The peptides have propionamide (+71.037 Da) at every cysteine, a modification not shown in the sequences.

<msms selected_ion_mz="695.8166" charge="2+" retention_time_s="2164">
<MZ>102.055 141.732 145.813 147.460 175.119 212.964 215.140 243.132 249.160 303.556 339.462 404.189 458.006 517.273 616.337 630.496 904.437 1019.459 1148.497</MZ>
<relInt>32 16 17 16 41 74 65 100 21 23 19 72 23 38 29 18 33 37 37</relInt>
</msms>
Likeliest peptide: LEEDGGCVIGGDR 99%
Modifications: only the fixed ones
Formula: C55H91N17O23S
Calculated monoisotopic mass: 1389.6194 Da
Precursor mass error: -0.6 ppm
Intensity explained: 68%
Bonds covered: 7 of 12
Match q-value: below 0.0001
Source protein: Deubiquitinating protein VCPIP1 (VCPIP1, E1BCH9)
Position in protein: 392-404
Residues the ladder does not order: L1-E2, G5-C7, G10-D12
Peak labels: 102.06 (imm(E)) | 175.12 (y1) | 215.14 (a2) | 243.13 (b2) | 404.19 (y4) | 517.27 (y5) | 616.34 (y6) | 904.44 (y9) | 1019.46 (y10) | 1148.50 (y11)

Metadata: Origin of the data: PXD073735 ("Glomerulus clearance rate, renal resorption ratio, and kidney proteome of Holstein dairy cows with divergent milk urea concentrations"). The sample derives from Bos taurus. Sample details: strain: German Holstein; material: kidney cortex and medulla; medium: total mixed ration, 15% crude protein. Proteolytic enzyme: trypsin. Data were collected on Q Exactive HF.